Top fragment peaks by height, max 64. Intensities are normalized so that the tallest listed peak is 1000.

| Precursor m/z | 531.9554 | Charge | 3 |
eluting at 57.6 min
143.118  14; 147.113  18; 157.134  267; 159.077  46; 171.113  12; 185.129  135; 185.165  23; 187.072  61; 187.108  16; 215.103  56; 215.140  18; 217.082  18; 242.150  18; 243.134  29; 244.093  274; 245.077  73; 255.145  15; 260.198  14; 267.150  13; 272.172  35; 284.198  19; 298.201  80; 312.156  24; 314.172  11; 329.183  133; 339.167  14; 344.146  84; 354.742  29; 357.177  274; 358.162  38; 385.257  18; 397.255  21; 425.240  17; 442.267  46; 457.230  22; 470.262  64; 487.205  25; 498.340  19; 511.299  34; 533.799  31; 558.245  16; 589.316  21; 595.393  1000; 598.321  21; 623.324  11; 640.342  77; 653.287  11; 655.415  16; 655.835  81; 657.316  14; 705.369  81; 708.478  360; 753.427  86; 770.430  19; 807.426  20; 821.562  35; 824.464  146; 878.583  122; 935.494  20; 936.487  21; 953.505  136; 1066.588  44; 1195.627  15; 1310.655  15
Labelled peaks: y1 +K (147.113), y2 +L (260.198), y3 +H (397.255), y4 +N (511.299), y5 +E (640.342), y6 +L (753.427), y7 +A (824.464), y8 +E (953.505), y9 +L (1066.588), y9++ (533.799), y10 +E (1195.627), y10++ (598.321), y11 +D (1310.655), y11++ (655.835), y12++ +V (705.369), b2 +AL (185.129), b3 +V (284.198), y8-H2O (935.494), y10-H2O++ (589.316), a2 (157.134), LEA internal (314.172), VDE internal (344.146), DEL internal (358.162), LVDE internal (457.230), DELE internal (487.205)
What it could be: {"ALVDELEALENHLK": "almost certain, 99%"}
Modifications: none
Monoisotopic mass: 1592.8410 Da
Mass error: +2.1 ppm
Share of listed intensity explained: 32%
Cleavages seen: 12 of 13
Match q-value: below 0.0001
Measured neutral mass: 1592.844 Da
Order not fixed by the main ion series: A1-L2
Likely also present: DAGLLPLLPR (2+, m/z 532.83): b2 (187.072), b3 (244.093), y2 (272.172), b4 (357.177), y3 (385.257), b5 (470.262), y4 (498.340), y5 (595.393), y6 (708.478), y7 (821.562), y8 (878.583)

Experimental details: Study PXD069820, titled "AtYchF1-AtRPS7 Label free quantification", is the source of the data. Source organism: Arabidopsis thaliana. Sample details: material: whole seedlings; time: 11 days old. Proteolysis: trypsin. Spectra were acquired by HCD fragmentation; the instrument was Orbitrap Fusion Lumos.